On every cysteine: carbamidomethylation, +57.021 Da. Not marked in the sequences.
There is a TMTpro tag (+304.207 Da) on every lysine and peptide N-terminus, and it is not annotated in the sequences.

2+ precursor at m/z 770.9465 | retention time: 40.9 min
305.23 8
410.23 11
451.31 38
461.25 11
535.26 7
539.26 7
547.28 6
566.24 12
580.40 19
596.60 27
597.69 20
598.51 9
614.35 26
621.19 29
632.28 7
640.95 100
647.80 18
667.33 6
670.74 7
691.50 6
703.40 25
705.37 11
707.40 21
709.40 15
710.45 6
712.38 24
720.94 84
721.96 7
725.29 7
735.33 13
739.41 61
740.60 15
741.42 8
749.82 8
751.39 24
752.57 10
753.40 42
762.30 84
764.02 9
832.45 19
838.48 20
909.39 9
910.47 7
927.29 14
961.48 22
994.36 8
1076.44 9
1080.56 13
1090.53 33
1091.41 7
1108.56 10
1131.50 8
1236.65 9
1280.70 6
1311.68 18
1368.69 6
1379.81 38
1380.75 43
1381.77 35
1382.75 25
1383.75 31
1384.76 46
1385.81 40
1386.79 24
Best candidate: RLEEEEK
Estimated confidence: 65%
Runners-up: RELEEEK, 25%
Observed mass: 1539.878 Da
Peak annotations (top candidate):
451.31: y1
461.25: b1
580.40: y2
691.50: y3-H2O
703.40: b3
709.40: y3
710.45: y3 M+1
762.30: prec-H2O++
832.45: b4
838.48: y4
961.48: b5
1080.56: y6
1090.53: b6
1091.41: b6 M+1

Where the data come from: Sample organism: Rattus norvegicus. Experimental condition: strain: Sprague Dawley; material: supraoptic nucleus (neuronal cell bodies); group: treatments mixed within TMT plex: control and 48 h water deprivation; fraction: 12. Cleavage enzyme: trypsin. Instrument = Orbitrap Fusion Lumos; fragmentation = CID. Low-resolution MS/MS; allow 0.5 m/z on fragment masses.